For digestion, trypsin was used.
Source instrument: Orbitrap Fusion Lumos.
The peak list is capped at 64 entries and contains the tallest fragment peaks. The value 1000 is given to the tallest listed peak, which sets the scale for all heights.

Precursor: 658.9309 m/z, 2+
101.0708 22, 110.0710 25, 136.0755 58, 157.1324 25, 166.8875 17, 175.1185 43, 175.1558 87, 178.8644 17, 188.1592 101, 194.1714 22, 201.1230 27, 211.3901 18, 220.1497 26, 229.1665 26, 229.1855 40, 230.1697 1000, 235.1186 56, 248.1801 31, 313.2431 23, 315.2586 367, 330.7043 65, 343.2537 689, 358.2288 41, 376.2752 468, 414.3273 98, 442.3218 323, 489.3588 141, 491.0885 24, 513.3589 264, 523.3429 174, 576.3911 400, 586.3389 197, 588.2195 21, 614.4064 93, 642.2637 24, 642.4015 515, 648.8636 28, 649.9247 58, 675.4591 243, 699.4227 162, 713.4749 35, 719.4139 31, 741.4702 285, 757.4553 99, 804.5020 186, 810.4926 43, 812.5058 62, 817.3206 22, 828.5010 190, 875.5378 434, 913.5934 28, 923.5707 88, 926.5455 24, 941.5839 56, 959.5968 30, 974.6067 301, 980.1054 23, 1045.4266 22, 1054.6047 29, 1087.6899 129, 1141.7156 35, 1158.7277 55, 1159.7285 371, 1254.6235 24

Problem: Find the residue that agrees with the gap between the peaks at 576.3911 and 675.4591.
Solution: The separation is 99.0680, consistent with valine (V) at residue mass 99.0684.

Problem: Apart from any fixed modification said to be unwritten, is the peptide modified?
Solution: Yes, it bears a TMT 6/10/11-plex tag on the N-terminus and a TMT 6/10/11-plex tag on K8.

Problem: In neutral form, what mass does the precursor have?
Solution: By the relation M = (m/z − 1.00728) × 2, M is 1315.847 Da.

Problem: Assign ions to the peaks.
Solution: 376.2752: y1 +K(tmt), 489.3588: y2 +L, 576.3911: y3 +S, 675.4591: y4 +V, 804.5020: y5 +E, 875.5378: y6 +A, 974.6067: y7 +V, 343.2537: b1 +(tmt)-L, 442.3218: b2 +V, 513.3589: b3 +A, 642.4015: b4 +E, 741.4702: b5 +V, 828.5010: b6 +S, 941.5839: b7 +L, 810.4926: b6-H2O, 923.5707: b7-H2O, 315.2586: a1, 414.3273: a2, 614.4064: a4, 713.4749: a5, 913.5934: a7, 649.9247: precursor-H2O++, 201.1230: internal SL, 230.1697: cleaved tag

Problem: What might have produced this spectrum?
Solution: (tmt)-LVAEVSLK(tmt)
Estimated confidence: 99%

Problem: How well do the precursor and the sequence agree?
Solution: Calculated m/z: 658.9313; error: -0.6 ppm.

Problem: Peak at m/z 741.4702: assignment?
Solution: What appears at m/z 741.4702 is b5, namely the first 5 residues (LVAEV), charge 1+.